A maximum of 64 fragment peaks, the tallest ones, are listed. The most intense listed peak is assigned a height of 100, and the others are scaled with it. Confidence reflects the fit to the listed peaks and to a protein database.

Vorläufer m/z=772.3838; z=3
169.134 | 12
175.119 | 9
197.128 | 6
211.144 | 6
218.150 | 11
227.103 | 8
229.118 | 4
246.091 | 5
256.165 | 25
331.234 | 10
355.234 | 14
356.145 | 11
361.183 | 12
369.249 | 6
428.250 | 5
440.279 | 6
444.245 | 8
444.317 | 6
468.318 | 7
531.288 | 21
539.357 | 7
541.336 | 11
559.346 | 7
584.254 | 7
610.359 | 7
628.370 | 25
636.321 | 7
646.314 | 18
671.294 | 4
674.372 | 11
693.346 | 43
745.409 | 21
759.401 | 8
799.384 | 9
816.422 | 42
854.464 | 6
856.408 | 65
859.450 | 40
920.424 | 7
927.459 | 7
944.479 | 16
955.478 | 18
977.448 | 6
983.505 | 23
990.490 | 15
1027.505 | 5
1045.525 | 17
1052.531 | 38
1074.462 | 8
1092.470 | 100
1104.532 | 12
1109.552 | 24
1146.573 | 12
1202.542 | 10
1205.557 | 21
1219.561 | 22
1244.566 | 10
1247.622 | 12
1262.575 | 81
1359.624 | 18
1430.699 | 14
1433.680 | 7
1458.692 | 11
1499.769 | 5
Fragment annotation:
* 218.15 = y2+
* 331.23 = y3+
* 444.32 = y4+
* 559.35 = y5+
* 674.37 = y6+
* 745.41 = y7+
* 859.45 = y8+
* 990.49 = y9+
* 1104.53 = y10+
* 1219.56 = y11+
* 428.25 = b4+
* 541.34 = b5+
* 628.37 = b6+
* 854.46 = b8+
* 983.51 = b9+
* 1202.54 = y11-NH3+
* 610.36 = b6-H2O+
* 356.15 = int(PEE)
* 444.25 = int(KDLS)
* 584.25 = int(PEEID)
Peptide call: ALKDLSPEEIDNMNADDIIAK (0.99)
Elemental formula: C98H163N25O37S | Theoretical neutral mass: 2314.1362 Da | Precursor error: -2.9 ppm | Share of listed intensity explained: 26% | Organism: Nematostella vectensis | Stretches of unproven order: A1-D4, P7-E8, A20-K21

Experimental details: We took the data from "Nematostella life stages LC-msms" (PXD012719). The sample derives from Nematostella vectensis. The proteins underwent trypsin digestion. Instrument of acquisition: Q Exactive. Fragments with a clear isotope pattern were recalculated as singly charged ions.